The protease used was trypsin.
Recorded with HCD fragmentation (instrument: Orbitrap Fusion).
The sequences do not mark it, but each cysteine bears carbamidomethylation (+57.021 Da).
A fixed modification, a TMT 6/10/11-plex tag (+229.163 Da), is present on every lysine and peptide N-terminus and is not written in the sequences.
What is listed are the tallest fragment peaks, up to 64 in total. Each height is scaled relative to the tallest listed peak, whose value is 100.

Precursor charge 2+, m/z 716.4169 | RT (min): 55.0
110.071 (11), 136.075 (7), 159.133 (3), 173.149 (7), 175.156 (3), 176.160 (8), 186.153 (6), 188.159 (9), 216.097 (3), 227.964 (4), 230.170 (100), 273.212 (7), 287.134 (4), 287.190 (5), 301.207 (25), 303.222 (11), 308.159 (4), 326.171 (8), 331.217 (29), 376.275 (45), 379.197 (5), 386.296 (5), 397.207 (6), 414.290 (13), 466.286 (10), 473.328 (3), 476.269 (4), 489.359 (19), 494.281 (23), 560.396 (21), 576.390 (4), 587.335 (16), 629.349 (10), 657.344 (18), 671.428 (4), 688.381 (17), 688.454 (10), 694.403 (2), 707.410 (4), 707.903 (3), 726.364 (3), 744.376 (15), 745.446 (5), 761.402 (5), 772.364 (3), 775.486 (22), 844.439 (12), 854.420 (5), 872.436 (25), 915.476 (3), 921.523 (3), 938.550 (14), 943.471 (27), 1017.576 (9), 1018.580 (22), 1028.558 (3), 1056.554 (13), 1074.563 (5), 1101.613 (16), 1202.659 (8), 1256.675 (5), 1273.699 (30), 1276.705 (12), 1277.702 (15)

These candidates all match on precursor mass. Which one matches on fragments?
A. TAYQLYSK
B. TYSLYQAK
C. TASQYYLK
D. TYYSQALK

Selected: D, TYYSQALK. The b and y ions that match come to 4 for A, 7 for B, 6 for C and 14 for D.

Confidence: 0.99
Labelled peaks: 230.170 -> tag ion | 376.275 -> y1 | 331.217 -> b1 | 943.471 -> b6 | 872.436 -> b5 | 494.281 -> b2 | 775.486 -> y5 | 560.396 -> y3 | 489.359 -> y2 | 657.344 -> b3 | 1101.613 -> y7 | 744.376 -> b4 | 938.550 -> y6 | 1056.554 -> b7 | 844.439 -> a5 | 303.222 -> a1 | 629.349 -> a3 | 688.454 -> y4 | 466.286 -> a2 | 136.075 -> imm(Y) | 854.420 -> b5-H2O | 476.269 -> b2-H2O | 671.428 -> y4-NH3 | 707.410 -> p-H2O²⁺ | 287.134 -> internal-SQA | 921.523 -> y6-NH3 | 726.364 -> b4-H2O | 915.476 -> a6 | 1028.558 -> a7 | 707.903 -> p-NH3²⁺ | 216.097 -> internal-SQ